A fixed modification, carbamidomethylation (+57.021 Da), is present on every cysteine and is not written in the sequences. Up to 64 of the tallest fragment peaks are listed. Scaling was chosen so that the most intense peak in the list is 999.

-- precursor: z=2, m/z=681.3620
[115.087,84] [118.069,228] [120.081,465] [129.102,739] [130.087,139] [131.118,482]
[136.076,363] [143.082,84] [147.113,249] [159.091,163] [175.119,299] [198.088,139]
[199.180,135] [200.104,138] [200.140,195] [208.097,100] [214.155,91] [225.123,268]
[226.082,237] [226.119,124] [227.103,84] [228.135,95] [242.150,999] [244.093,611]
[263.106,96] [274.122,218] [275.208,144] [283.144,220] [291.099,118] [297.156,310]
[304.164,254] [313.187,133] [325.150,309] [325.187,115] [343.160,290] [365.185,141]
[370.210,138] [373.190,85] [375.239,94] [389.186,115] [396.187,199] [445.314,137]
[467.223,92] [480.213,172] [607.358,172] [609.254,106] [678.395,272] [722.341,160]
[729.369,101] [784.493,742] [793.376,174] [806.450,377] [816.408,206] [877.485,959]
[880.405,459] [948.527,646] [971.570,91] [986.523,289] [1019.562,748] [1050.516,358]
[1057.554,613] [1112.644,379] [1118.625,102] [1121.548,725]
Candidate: ENVAAAQATFLAR
Conf.: 99%
PTMs: none
Calculated mass: 1360.7099 Da
Precursor error: -0.3 ppm
Explained intensity: 39%
Backbone bonds with an ion: 8 of 12
Protein match: Fructose-bisphosphate aldolase (LOC100832935, I1GXE4)
Location: 314-326
Taxon: Brachypodium distachyon
Precursor neutral mass: 1360.709 Da
Stretches of unproven order: E1-N2, T9-A12
Peaks accounted for: 120.081 is immonium F | 175.119 is y1 | 226.082 is b2-H2O | 242.150 is int. VAA | 244.093 is b2 | 313.187 is int. VAAA | 325.150 is b3-H2O | 343.160 is b3 | 396.187 is b4-H2O | 467.223 is b5-H2O | 607.358 is y5 | 678.395 is y6 | 806.450 is y7 | 877.485 is y8 | 948.527 is y9 | 1019.562 is y10 | 1118.625 is y11

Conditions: The biological material was derived from Brachypodium distachyon. The sample: material: leaf; health: healthy; extract: co-immunoprecipitation eluate, in-gel trypsin digest. The protein sample was treated with trypsin for digestion. Spectra were acquired on Q Exactive HF. The software merged each recognised isotope cluster into one peak at charge 1.